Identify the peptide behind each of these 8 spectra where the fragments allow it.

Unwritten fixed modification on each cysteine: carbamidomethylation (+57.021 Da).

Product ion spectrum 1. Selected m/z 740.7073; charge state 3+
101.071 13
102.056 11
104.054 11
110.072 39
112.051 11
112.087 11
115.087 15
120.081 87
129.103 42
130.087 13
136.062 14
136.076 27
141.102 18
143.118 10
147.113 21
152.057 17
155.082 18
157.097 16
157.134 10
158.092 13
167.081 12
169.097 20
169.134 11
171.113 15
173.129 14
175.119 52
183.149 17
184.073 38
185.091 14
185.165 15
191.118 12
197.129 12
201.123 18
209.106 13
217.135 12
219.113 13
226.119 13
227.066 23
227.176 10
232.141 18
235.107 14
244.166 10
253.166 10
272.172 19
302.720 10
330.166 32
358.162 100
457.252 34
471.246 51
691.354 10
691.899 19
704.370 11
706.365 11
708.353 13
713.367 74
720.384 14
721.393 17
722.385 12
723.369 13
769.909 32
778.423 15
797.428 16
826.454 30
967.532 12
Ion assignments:
101.071	Imm-Q
102.056	a1
112.087	Imm-R-NH3
136.076	Imm-Y
158.092	y1-NH3
175.119	y1
227.066	b2-H2O
232.141	y2
330.166	a3
358.162	b3
457.252	y4
471.246	b4
713.367	y13-H3PO4^2+
720.384	y7-H3PO4
769.909	y14-H3PO4^2+
826.454	y15-H3PO4^2+
Plausible peptides:
  (+42.01)-SDLLILPSTTYRPPS(+79.97)PQGR (confidence 90%)
PTMs: acetylation on the N-terminus and phosphorylation on S15 | Intensity explained: 40% | Backbone bonds with an ion: 5 of 18

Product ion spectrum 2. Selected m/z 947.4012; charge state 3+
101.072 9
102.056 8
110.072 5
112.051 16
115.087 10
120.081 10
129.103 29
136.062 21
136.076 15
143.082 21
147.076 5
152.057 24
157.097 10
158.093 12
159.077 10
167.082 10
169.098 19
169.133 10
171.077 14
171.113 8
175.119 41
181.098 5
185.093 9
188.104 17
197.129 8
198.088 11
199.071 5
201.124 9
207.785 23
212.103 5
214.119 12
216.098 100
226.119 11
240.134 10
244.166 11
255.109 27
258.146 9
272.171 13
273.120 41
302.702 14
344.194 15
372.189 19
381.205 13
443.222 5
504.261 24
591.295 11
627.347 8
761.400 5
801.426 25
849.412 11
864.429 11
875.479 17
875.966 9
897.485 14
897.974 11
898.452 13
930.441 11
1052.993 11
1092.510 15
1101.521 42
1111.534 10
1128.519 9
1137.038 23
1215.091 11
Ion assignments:
101.072	Imm-Q
102.056	Imm-E
136.076	Imm-Y
158.093	y1-NH3
175.119	y1
188.104	a2
198.088	b2-H2O
199.071	b2-NH3
216.098	b2
240.134	internal-TGV-H2O
255.109	b3-H2O
258.146	internal-TGV
273.120	b3
344.194	a4
372.189	b4
443.222	b5
504.261	y4
591.295	y5
801.426	y7
Plausible peptides:
  NTGVAPS(+79.97)SASQYSRDEAAS(+79.97)PLSPTMR (confidence 20%)
  NTGVAPSSASQYS(+79.97)RDEAAS(+79.97)PLSPTMR (confidence 15%)
  NTGVAPSSASQY(+79.97)SRDEAAS(+79.97)PLSPTMR (confidence 15%)
  NTGVAPSS(+79.97)ASQYSRDEAAS(+79.97)PLSPTMR (confidence 15%)

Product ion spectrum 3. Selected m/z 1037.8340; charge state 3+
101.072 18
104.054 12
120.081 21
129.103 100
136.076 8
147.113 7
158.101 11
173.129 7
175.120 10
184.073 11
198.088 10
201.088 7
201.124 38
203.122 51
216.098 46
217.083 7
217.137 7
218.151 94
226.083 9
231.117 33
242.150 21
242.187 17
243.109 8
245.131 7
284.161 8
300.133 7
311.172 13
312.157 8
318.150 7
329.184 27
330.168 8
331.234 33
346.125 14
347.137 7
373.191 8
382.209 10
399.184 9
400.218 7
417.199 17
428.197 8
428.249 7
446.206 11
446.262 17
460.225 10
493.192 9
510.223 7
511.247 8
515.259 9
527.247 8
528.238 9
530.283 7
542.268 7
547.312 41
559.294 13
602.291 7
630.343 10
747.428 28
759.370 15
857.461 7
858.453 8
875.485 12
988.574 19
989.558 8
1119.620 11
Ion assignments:
101.072	Imm-Q
104.054	Imm-M
120.081	Imm-F
198.088	internal-SQ-H2O
201.088	internal-AE
201.124	y2-NH3
203.122	a2
216.098	internal-SQ
217.083	internal-TD
217.137	internal-ML-CO
218.151	y2
231.117	b2
242.150	internal-QL
242.187	internal-IK
243.109	internal-NQ
245.131	internal-ML
300.133	internal-GNQ
311.172	internal-SQL-H2O
312.157	internal-ITD-H2O
318.150	b3
329.184	internal-SQL
330.168	internal-ITD
331.234	y3
346.125	internal-TED
347.137	internal-SQM
373.191	internal-QML
400.218	internal-SQLA
417.199	internal-SITD
428.197	b4-H2O
428.249	y4-H2O
446.206	b4
446.262	y4
460.225	internal-SQML
493.192	internal-FTED
530.283	y5-NH3
542.268	b5-NH3
547.312	y5
559.294	b5
747.428	y7
759.370	b7
858.453	y8-NH3
875.485	y8
988.574	y9
1119.620	y10
Plausible peptides:
  MVSQLAEFTEDLGNQNSQMLQSITDIKA (confidence 90%)
PTMs: none | Intensity explained: 75% | Backbone bonds with an ion: 13 of 27

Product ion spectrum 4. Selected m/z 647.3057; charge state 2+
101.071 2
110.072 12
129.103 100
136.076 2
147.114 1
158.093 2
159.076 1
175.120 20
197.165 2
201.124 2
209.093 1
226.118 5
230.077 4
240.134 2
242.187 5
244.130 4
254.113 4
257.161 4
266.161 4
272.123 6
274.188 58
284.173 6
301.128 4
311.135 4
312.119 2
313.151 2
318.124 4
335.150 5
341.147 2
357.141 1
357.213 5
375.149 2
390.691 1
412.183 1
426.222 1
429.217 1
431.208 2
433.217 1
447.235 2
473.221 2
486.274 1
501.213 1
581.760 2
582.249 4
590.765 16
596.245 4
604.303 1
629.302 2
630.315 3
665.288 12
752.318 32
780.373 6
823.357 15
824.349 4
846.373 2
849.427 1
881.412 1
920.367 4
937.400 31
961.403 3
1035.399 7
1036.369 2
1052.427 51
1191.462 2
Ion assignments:
158.093	y1-NH3
159.076	internal-AS
175.120	y1
230.077	internal-DN
242.187	b2
244.130	internal-KD
318.124	y2-NH3
335.150	y2
357.213	b3
412.183	y7^2+
431.208	y3-NH3
581.760	y10-H2O^2+
582.249	y10-NH3^2+
590.765	y10^2+
665.288	y5
752.318	y6
823.357	y7
846.373	b8
920.367	y8-NH3
937.400	y8
1035.399	y9-NH3
1052.427	y9
Plausible peptides:
  IKDNASGCLCR (confidence 99%)
PTMs: only the fixed ones | Intensity explained: 46% | Backbone bonds with an ion: 9 of 10

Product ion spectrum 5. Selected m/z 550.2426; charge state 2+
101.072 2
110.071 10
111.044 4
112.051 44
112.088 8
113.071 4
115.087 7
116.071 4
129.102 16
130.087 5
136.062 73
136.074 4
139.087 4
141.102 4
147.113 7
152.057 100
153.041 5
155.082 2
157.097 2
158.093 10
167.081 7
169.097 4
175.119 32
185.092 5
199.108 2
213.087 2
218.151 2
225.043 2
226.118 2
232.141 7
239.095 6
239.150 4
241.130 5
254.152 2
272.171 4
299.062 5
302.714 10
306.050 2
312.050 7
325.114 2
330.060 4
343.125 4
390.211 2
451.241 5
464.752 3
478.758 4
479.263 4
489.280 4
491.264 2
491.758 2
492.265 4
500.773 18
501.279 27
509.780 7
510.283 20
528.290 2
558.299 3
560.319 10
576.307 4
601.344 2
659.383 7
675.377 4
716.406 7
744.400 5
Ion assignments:
101.072	Imm-Q
112.088	Imm-R-NH3
158.093	y1-NH3
175.119	y1
343.125	b4-H3PO4
390.211	y3
489.280	y4
560.319	y5
659.383	y6
Plausible peptides:
  SAS(+79.97)DVAVSQR (confidence 50%)
  S(+79.97)ASDVAVSQR (confidence 40%)

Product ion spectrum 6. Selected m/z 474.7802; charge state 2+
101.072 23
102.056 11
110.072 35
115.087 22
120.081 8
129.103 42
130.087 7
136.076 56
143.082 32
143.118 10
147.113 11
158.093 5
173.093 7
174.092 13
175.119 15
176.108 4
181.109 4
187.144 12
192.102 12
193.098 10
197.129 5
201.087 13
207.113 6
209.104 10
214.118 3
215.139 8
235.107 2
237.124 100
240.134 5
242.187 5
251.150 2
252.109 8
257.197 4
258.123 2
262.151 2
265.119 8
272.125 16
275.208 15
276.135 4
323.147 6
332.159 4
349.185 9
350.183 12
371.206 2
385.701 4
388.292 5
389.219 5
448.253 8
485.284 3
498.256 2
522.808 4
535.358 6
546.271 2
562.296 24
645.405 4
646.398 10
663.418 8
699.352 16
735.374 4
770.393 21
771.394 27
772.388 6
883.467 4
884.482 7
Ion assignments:
101.072	Imm-Q
120.081	Imm-F
129.103	y1-H2O
130.087	y1-NH3
147.113	y1
257.197	y2-H2O
275.208	y2
388.292	y3
535.358	y4
646.398	y5-NH3
663.418	y5
Plausible peptides:
  DGIQFIKK (confidence 90%)
PTMs: none | Intensity explained: 18% | Backbone bonds with an ion: 5 of 7

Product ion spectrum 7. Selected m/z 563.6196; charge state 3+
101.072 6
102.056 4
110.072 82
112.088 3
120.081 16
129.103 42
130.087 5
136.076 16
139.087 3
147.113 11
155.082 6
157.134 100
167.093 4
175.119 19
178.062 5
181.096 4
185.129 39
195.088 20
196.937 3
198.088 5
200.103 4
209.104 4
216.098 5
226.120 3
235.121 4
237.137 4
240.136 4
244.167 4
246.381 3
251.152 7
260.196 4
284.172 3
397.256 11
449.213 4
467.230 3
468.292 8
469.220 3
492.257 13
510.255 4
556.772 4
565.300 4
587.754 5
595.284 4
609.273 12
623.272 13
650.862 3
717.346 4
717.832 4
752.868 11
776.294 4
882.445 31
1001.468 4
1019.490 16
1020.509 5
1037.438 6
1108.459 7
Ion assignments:
101.072	Imm-Q
110.072	Imm-H
129.103	y1-H2O
130.087	y1-NH3
147.113	y1
157.134	a2
167.093	internal-HG-CO
185.129	b2
195.088	internal-HG
198.088	internal-AGS-H2O
200.103	internal-AQ
209.104	internal-AH
216.098	internal-AGS
251.152	internal-HL
260.196	y2
397.256	y3
468.292	y4
510.255	y10^2+
717.346	y15^2+
752.868	y16^2+
882.445	y9
1019.490	y10
Plausible peptides:
  ALAGSAAQHGGGQDAHLK (confidence 90%)
PTMs: none | Intensity explained: 68% | Backbone bonds with an ion: 8 of 17

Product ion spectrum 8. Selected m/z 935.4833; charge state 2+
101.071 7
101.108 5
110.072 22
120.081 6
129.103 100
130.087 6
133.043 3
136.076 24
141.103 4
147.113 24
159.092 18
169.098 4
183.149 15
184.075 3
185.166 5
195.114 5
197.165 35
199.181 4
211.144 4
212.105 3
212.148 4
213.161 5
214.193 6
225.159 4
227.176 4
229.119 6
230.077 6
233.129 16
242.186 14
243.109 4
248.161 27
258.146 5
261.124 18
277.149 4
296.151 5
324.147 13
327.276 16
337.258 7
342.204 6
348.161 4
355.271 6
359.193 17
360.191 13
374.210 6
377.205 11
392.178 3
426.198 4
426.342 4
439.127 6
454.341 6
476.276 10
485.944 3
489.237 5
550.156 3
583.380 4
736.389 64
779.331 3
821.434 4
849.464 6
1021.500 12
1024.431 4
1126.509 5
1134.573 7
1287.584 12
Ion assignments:
101.108	a1
129.103	y1-H2O
130.087	y1-NH3
133.043	Imm-C(cam)
136.076	Imm-Y
147.113	y1
183.149	internal-IP-CO
185.166	internal-IV-CO
199.181	internal-II-CO
211.144	internal-IP
213.161	internal-IV
214.193	a2
225.159	b2-NH3
227.176	internal-II
229.119	internal-VE
233.129	internal-PY-CO
242.186	b2
248.161	y2
261.124	internal-PY
327.276	a3
337.258	b3-H2O
342.204	internal-IVE
355.271	b3
359.193	y3-H2O
360.191	internal-PYV
374.210	internal-IPY
377.205	y3
426.342	a4
439.127	internal-YCD
454.341	b4
476.276	y4
489.237	internal-DIPY
583.380	b5
736.389	y6
849.464	y7
1021.500	b8
1134.573	b9
1287.584	y10
Plausible peptides:
  KIIVEYCDIPYVETK (confidence 99%)
PTMs: only the fixed ones | Intensity explained: 74% | Backbone bonds with an ion: 10 of 14

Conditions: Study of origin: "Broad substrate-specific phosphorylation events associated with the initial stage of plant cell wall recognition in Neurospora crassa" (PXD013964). Derived from Neurospora crassa. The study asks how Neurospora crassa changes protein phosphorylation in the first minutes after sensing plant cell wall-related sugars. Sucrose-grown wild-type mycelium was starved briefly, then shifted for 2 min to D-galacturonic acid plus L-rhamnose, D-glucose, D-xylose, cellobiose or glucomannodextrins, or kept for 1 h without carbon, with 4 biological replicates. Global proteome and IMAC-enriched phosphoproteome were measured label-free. The protease used was trypsin. Instrument | Q Exactive.